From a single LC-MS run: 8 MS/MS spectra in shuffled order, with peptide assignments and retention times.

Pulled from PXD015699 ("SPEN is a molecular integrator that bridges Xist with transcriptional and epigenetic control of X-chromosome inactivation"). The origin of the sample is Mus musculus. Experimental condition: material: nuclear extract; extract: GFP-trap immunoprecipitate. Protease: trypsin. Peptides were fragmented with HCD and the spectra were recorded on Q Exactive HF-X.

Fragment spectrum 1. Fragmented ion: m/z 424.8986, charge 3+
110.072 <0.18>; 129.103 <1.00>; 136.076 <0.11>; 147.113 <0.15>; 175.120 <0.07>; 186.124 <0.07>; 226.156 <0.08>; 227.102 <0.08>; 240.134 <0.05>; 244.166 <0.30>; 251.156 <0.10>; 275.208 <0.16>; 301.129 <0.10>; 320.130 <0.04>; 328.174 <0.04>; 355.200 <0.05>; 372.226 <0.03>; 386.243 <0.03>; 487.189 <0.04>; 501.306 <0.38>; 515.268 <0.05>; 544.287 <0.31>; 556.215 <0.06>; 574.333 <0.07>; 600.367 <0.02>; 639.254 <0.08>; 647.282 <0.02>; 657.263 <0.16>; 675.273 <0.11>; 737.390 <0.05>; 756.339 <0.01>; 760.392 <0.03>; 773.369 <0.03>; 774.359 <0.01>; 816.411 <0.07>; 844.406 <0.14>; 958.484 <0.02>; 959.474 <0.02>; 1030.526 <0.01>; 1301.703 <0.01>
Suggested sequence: GKGNRPGYAGAPK
Certainty: almost certain
Labelled peaks: 129.103 (y1-H2O), 136.076 (imm. Y), 147.113 (y1), 186.124 (b2), 226.156 (y2-H2O), 244.166 (y2), 328.174 (GNR internal), 355.200 (y4-NH3), 372.226 (y4), 515.268 (b11++), 544.287 (y11++), 760.392 (y8), 958.484 (b10)
Retention time: 18.5 min

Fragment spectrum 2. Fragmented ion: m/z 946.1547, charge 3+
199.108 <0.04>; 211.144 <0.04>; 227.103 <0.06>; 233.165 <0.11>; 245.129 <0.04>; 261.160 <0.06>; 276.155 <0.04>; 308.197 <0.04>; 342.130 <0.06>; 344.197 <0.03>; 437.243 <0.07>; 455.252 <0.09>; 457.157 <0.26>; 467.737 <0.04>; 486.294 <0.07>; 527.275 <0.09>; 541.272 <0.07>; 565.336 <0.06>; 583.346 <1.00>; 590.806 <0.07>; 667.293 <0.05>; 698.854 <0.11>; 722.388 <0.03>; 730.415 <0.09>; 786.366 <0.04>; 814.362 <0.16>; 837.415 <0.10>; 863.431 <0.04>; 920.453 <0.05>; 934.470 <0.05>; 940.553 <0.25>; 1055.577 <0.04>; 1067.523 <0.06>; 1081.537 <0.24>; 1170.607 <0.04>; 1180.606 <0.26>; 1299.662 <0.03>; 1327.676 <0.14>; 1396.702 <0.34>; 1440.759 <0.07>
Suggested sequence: LFGFKEDPFVFIPEDDPLFPPIEK
Certainty: almost certain
Labelled peaks: 199.108 (PE-CO internal), 211.144 (IP internal), 227.103 (PE internal), 233.165 (a2), 245.129 (PF internal), 261.160 (b2), 276.155 (y2), 308.197 (PPI internal), 342.130 (EDP internal), 344.197 (PFV internal), 437.243 (PPIE internal), 457.157 (PEDD internal), 467.737 (b8++), 486.294 (y4), 541.272 (b9++), 565.336 (y5-H2O), 583.346 (y5), 590.806 (b10++), 667.293 (PEDDPL internal), 698.854 (y12++), 722.388 (b6), 730.415 (y6), 837.415 (b7), 934.470 (b8), 940.553 (y8), 1055.577 (y9), 1081.537 (b9), 1170.607 (y10), 1180.606 (b10), 1327.676 (b11), 1396.702 (y12), 1440.759 (b12)
Retention time: 105.7 min

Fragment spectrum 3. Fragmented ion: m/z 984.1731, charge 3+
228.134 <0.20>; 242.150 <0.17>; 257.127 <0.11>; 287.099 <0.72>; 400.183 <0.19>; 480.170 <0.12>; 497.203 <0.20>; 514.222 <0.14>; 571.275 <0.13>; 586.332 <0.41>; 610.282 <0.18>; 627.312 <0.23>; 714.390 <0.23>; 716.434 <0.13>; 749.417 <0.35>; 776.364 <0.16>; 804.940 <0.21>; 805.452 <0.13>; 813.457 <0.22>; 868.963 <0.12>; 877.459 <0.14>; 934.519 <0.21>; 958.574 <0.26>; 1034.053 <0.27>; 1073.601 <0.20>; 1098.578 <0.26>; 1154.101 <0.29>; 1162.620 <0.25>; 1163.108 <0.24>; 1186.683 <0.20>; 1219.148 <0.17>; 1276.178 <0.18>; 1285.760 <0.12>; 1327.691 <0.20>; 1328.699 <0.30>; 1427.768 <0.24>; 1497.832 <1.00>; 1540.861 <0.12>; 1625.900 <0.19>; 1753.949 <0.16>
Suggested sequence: NGDINLQEAEIQQPDVLDNKESVILR
Certainty: almost certain
Labelled peaks: 228.134 (IN internal), 242.150 (LQ internal), 257.127 (QQ internal), 287.099 (b3), 400.183 (b4), 497.203 (b5-NH3), 514.222 (b5), 610.282 (b6-NH3), 627.312 (b6), 716.434 (y6), 749.417 (y13++), 804.940 (y14-NH3++), 813.457 (y14++), 868.963 (y15-NH3++), 877.459 (y15++), 958.574 (y8), 1034.053 (y18++), 1073.601 (y9), 1098.578 (y19++), 1154.101 (y20-NH3++), 1162.620 (y20++), 1186.683 (y10), 1219.148 (y21++), 1276.178 (y22++), 1285.760 (y11), 1497.832 (y13), 1625.900 (y14), 1753.949 (y15)
Retention time: 73.3 min

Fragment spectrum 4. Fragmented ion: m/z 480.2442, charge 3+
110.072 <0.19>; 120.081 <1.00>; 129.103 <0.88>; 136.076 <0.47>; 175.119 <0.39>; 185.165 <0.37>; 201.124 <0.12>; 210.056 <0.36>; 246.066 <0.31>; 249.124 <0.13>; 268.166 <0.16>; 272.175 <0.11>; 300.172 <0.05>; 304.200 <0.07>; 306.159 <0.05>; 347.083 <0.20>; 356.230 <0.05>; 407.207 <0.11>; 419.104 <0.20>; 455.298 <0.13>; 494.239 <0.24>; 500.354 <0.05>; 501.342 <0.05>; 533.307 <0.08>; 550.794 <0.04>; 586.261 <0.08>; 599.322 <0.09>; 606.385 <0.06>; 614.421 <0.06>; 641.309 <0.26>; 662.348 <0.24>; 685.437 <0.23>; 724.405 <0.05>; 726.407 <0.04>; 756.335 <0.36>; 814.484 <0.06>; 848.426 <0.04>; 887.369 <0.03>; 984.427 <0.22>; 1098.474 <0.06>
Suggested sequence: VIKNPMDFSTMR
Certainty: almost certain
Labelled peaks: 120.081 (imm. F), 175.119 (y1), 185.165 (a2), 268.166 (b5-NH3++), 306.159 (y2), 356.230 (IKN internal), 407.207 (y3), 455.298 (b4), 494.239 (y4), 641.309 (y5), 756.335 (y6), 887.369 (y7), 984.427 (y8), 1098.474 (y9)
Retention time: 51.8 min

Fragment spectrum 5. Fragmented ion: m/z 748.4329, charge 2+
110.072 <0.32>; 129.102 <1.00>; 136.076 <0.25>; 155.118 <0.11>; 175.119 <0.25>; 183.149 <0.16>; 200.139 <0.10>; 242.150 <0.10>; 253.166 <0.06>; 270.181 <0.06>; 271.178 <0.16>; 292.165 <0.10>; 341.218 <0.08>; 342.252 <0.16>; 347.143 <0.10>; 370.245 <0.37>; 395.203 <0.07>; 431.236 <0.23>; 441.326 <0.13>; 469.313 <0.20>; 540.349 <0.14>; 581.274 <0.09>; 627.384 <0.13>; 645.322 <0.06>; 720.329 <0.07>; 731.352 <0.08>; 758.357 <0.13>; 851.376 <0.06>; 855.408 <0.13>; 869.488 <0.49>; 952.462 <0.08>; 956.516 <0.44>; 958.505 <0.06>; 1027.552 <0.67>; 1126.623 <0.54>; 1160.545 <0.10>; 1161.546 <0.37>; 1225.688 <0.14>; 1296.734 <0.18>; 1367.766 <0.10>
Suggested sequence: KAAVVASPLLDQQR
Certainty: almost certain
Labelled peaks: 175.119 (y1), 200.139 (b2), 242.150 (AAV internal), 253.166 (b3-H2O), 270.181 (AVV internal), 271.178 (b3), 341.218 (AAVV internal), 342.252 (a4), 370.245 (b4), 431.236 (y3), 469.313 (b5), 540.349 (b6), 627.384 (b7), 869.488 (y7), 956.516 (y8), 1027.552 (y9), 1126.623 (y10), 1225.688 (y11), 1296.734 (y12), 1367.766 (y13)
Retention time: 43.2 min

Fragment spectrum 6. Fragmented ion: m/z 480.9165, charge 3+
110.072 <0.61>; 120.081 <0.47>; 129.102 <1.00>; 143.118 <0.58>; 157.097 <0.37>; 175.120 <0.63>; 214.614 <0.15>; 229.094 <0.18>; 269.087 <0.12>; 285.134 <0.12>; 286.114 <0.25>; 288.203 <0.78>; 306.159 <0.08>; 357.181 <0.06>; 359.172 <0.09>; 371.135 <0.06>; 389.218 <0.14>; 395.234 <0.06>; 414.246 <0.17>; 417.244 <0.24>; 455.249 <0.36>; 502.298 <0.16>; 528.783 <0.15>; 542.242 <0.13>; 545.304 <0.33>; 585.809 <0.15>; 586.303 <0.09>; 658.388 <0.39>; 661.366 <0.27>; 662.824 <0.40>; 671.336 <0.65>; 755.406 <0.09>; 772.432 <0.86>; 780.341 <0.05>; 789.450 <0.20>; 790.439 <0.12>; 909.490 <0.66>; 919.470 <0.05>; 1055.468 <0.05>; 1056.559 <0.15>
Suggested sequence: VGNNFHNLQEIR
Certainty: almost certain
Labelled peaks: 110.072 (imm. H), 120.081 (imm. F), 129.102 (a2), 157.097 (b2), 175.120 (y1), 229.094 (NN internal), 285.134 (FH internal), 286.114 (GNN internal), 288.203 (y2), 417.244 (y3), 455.249 (y7++), 528.783 (y8++), 545.304 (y4), 585.809 (y9++), 658.388 (y5), 662.824 (y11-NH3++), 671.336 (y11++), 755.406 (y6-NH3), 772.432 (y6), 909.490 (y7), 1056.559 (y8)
Retention time: 39.7 min

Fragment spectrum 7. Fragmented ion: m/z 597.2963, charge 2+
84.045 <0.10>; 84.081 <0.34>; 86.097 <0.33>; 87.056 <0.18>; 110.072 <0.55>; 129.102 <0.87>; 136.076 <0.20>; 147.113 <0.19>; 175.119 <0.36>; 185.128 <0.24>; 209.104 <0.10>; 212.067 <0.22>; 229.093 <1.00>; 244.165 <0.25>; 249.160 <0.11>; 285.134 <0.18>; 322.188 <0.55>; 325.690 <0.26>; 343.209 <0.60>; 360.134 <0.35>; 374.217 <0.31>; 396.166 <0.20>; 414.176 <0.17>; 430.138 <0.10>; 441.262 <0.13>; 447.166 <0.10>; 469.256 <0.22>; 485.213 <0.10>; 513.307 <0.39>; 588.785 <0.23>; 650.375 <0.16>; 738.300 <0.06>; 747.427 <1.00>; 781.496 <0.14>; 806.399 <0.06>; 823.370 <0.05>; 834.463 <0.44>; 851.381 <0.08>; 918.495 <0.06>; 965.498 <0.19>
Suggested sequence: NNMSPHGIPAR
Certainty: almost certain
Labelled peaks: 86.097 (imm. L/I), 87.056 (a1), 110.072 (imm. H), 175.119 (y1), 212.067 (b2-NH3), 229.093 (b2), 325.690 (y6++), 343.209 (y3), 360.134 (b3), 374.217 (y7++), 430.138 (b4-NH3), 447.166 (b4), 588.785 (parent-NH3++), 650.375 (y6), 738.300 (b7), 747.427 (y7), 834.463 (y8), 851.381 (b8), 965.498 (y9)
Retention time: 27.3 min

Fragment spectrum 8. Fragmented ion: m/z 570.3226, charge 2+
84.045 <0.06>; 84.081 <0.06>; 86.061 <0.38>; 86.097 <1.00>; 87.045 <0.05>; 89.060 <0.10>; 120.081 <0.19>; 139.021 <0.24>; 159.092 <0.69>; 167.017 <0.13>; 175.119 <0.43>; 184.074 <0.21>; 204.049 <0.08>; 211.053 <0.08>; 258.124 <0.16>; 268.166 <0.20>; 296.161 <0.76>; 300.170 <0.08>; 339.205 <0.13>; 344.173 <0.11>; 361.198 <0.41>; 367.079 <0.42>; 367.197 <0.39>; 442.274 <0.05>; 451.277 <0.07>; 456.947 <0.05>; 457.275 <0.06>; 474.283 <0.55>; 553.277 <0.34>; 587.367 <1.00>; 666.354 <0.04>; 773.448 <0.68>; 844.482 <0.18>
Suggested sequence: (pyro)-QALAWLLWR
Certainty: almost certain
Labelled peaks: 84.045 (a1), 86.097 (imm. L/I), 159.092 (imm. W), 175.119 (y1), 258.124 (AW internal), 268.166 (a3), 296.161 (b3), 300.170 (WL internal), 339.205 (a4), 344.173 (y2-NH3), 361.198 (y2), 367.197 (b4), 474.283 (y3), 553.277 (b5), 587.367 (y4), 773.448 (y5), 844.482 (y6)
Retention time: 106.4 min